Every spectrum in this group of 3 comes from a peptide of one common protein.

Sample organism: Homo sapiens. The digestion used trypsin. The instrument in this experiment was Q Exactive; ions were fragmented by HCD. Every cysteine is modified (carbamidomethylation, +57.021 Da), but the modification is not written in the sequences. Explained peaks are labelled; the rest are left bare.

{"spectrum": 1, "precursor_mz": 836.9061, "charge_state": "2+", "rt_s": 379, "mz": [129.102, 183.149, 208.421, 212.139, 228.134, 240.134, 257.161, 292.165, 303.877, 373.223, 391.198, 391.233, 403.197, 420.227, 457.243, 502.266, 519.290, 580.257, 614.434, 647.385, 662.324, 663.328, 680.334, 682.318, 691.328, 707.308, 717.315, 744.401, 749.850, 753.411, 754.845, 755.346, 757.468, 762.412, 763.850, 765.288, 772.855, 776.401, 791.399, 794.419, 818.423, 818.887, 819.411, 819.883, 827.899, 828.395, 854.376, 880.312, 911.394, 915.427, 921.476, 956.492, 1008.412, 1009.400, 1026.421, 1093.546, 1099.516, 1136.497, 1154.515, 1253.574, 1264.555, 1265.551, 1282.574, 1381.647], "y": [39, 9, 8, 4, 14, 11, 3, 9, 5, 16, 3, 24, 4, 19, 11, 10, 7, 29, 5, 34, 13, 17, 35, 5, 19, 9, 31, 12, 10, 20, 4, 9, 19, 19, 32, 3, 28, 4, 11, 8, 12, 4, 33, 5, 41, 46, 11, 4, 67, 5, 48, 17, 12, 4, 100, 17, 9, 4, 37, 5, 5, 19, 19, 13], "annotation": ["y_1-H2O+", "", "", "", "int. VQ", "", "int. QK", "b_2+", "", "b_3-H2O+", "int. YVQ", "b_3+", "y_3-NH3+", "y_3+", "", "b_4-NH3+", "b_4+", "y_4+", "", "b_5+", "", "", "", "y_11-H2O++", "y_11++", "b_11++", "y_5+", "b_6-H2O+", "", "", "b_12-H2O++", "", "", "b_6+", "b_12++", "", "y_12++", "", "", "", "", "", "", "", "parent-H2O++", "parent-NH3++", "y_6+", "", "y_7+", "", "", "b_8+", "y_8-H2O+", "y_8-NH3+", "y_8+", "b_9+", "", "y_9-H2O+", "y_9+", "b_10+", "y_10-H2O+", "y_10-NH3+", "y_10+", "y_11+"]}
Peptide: KYVQKDGHHCCLK (high, 99%)

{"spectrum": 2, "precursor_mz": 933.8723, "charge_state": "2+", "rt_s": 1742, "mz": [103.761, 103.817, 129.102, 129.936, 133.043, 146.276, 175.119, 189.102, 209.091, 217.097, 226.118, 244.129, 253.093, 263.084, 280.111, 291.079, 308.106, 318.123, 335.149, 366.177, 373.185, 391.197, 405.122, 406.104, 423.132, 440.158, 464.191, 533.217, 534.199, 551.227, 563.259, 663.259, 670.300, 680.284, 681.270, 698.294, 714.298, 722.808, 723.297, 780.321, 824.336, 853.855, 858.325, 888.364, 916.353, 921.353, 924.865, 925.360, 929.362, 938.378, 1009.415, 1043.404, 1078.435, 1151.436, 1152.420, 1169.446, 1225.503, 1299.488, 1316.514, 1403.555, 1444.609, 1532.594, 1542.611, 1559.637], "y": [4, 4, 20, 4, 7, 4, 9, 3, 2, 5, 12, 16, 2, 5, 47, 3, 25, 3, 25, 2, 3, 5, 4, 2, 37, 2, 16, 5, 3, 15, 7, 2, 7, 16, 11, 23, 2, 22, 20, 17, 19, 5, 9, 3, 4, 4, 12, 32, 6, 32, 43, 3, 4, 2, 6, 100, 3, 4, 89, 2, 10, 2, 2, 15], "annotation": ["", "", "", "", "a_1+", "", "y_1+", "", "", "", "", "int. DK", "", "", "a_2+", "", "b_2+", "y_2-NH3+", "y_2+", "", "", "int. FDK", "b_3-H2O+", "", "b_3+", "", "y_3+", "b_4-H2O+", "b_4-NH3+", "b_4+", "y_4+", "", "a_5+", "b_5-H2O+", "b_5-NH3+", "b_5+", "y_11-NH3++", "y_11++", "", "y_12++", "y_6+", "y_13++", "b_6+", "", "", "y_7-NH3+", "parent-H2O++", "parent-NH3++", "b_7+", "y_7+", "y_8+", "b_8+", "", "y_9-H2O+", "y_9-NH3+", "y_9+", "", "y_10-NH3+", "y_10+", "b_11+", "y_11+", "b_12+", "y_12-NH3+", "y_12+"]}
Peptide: CFDKFCANTCVECR (high, 99%)

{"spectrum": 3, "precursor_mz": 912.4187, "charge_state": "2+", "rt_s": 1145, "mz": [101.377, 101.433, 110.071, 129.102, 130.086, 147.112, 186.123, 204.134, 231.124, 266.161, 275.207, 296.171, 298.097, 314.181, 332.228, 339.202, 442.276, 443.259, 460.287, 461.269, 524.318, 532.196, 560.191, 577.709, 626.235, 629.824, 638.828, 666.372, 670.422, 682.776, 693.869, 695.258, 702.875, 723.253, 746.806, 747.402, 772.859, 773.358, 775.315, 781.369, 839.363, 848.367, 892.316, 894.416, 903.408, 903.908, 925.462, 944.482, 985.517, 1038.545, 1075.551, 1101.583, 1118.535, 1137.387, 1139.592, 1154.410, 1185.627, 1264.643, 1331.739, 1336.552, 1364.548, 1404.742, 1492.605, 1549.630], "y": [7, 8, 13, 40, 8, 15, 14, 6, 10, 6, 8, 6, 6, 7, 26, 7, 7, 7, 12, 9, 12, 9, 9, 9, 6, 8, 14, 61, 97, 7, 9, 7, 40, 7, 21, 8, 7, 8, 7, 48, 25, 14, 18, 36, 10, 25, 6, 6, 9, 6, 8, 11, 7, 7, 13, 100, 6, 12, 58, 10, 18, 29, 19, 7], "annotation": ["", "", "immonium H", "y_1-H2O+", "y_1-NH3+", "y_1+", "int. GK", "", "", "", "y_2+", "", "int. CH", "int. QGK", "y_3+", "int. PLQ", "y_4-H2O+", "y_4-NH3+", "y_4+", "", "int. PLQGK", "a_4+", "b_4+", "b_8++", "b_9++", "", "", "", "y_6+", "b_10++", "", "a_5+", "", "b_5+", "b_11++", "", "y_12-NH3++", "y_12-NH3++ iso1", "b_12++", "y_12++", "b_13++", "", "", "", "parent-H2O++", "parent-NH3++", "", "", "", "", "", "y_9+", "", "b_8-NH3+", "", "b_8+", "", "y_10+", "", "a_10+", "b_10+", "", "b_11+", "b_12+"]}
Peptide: FDCHYCRDPLQGKK (high, 99%)

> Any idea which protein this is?
Four and a half LIM domains protein 1 (FHL1, Q13642).

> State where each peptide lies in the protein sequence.
FDCHYCRDPLQGKK (5-18), KYVQKDGHHCCLK (18-30), CFDKFCANTCVECR (31-44).

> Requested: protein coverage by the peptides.
They cover 12% of the protein, 40 of its 323 residues.